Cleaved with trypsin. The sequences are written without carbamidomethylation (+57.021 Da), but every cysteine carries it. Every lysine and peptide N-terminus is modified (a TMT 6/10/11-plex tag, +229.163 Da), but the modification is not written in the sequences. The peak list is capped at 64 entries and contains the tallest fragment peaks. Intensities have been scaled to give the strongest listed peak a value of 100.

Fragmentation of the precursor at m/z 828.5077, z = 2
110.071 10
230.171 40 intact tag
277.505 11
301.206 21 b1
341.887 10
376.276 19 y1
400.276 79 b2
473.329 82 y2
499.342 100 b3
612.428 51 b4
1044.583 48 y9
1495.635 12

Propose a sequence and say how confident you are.
#1 AVVLPGGTATSPK: 0.99

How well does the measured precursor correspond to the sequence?
The calculated m/z is 828.5085, so the error is -0.9 ppm.

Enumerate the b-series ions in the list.
b1, b2, b3 and b4.

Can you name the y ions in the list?
y1, y2 and y9.

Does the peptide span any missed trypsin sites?
None were missed.